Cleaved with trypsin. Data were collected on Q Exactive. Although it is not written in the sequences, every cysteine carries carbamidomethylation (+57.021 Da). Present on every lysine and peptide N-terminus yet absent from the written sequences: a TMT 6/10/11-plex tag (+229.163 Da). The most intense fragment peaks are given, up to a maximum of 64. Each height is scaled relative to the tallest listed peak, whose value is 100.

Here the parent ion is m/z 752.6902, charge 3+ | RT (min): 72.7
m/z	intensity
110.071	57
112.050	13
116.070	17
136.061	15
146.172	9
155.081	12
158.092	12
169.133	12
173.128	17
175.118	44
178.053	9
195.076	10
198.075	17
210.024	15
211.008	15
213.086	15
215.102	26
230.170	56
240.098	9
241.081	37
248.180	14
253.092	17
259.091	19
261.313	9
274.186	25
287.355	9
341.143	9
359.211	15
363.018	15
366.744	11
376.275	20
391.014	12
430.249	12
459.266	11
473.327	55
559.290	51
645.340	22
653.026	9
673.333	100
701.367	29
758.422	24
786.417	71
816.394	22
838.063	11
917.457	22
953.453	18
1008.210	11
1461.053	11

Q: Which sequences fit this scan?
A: EAENLMQEEHDNQANVR [99%]

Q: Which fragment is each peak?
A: imm H at 110.071; y1-NH3 at 158.092; y1 at 175.118; cleaved tag at 230.170; internal EE-H2O at 241.081; internal HD at 253.092; internal EE at 259.091; y2 at 274.186; b1 at 359.211; b2 at 430.249; y4 at 459.266; b3 at 559.290; a4 at 645.340; b4 at 673.333; y6 at 701.367; a5 at 758.422; b5 at 786.417; y7 at 816.394; b6 at 917.457; y8 at 953.453

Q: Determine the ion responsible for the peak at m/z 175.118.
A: The annotation at m/z 175.118 is y1, which stands for the last residue (R), charge 1+.

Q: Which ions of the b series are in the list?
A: b1, b2, b3, b4, b5 and b6.

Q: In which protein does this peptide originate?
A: Antiviral innate immune response effector IFIT1 (IFIT1, P09914), residues 77 to 93.

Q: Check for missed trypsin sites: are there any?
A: None were missed.